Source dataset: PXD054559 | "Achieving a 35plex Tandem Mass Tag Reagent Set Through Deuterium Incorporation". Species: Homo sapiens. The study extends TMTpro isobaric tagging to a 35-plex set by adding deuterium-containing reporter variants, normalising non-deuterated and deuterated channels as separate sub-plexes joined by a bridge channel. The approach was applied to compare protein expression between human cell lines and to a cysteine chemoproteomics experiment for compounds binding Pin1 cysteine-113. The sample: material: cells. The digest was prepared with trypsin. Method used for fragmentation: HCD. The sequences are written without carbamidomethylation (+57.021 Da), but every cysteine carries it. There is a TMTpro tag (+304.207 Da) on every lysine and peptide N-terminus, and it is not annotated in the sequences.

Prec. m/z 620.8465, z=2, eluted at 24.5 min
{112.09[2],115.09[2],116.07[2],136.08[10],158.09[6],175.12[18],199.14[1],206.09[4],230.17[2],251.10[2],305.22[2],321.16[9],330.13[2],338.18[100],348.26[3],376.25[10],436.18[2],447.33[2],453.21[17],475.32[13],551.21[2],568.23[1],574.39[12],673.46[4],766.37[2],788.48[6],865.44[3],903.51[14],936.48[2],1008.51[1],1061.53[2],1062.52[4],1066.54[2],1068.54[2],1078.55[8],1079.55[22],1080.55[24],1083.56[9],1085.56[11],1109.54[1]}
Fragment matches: 175.12 -> y1 +R, 338.18 -> y2 +Y, 453.21 -> y3 +D, 568.23 -> y4 +D, 766.37 -> y6 +VV, 865.44 -> y7 +V, 376.25 -> b1 +A, 475.32 -> b2 +V, 574.39 -> b3 +V, 673.46 -> b4 +V, 788.48 -> b5 +D, 903.51 -> b6 +D, 158.09 -> y1-NH3, 321.16 -> y2-NH3, 436.18 -> y3-NH3, 551.21 -> y4-NH3, 348.26 -> a1, 447.33 -> a2, 199.14 -> int. VV, 330.13 -> int. VDD, 112.09 -> R-NH3 immonium, 136.08 -> Y immonium, 305.22 -> intact tag
Potential peptides: {"AVVVDDYR": "very strong, 99%"}
Mods: only the fixed ones
Calculated mass: 1239.6784 Da
Mass error: +0.0 ppm
From protein: WD repeat-containing protein 55 (WDR55, Q9H6Y2)
Position in protein: 329-336
Precursor neutral mass: 1239.678 Da
Order not shown by the fragments: none